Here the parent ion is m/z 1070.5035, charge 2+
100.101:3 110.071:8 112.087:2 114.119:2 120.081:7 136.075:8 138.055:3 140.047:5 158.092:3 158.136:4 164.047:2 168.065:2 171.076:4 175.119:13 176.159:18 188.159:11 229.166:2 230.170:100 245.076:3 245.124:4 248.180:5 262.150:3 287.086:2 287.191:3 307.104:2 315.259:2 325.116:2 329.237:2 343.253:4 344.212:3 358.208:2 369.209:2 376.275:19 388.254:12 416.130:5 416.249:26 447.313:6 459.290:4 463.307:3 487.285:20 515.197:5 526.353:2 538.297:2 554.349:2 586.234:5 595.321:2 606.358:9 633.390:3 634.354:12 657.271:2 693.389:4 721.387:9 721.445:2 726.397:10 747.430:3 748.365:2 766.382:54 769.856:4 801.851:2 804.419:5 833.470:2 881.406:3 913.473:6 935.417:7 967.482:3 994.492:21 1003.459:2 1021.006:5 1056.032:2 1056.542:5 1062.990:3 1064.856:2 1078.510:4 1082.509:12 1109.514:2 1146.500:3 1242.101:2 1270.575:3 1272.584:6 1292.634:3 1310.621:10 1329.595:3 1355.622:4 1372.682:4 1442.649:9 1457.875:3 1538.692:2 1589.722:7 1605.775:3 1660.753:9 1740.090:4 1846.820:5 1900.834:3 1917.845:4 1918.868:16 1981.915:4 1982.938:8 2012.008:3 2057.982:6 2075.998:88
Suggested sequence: [TMT6plex]-WAFSM[Oxidation]YDLDGNGYISR
Conf.: confident, 99%
Could also be: n/a
Chemical formula: C94[13C]4H139N22[15N]O29S; Matched intensity: 51%; Bond coverage: 13 of 15; Measured neutral mass: 2138.992 Da; Order not fixed by the main ion series: G10-N11, Y13-I14
Assignments:
175.119  y1
262.150  y2
538.297  y4
595.321  y5
766.382  y7
881.406  y8
994.492  y9
1109.514  y10
1272.584  y11
416.249  b1
487.285  b2
634.354  b3
721.387  b4
1146.500  b7
158.092  y1-NH3
245.124  y2-NH3
358.208  y3-NH3
748.365  y7-H2O
1355.622  y12-CH4SO
1442.649  y13-CH4SO
1589.722  y14-CH4SO
1660.753  y15-CH4SO
804.419  b5-CH4SO
967.482  b6-CH4SO
1082.509  b7-CH4SO
1310.621  b9-CH4SO
388.254  a1
459.290  a2
606.358  a3
693.389  a4
112.087  R-NH3 immonium
120.081  F immonium
136.075  Y immonium
230.170  cleaved tag

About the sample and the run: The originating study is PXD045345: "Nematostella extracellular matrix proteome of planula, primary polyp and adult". Taxon: Nematostella vectensis. Experimental condition: material: decellularized mesoglea (extracellular matrix). Enzymatic digestion was performed using trypsin. MS instrument: Q Exactive.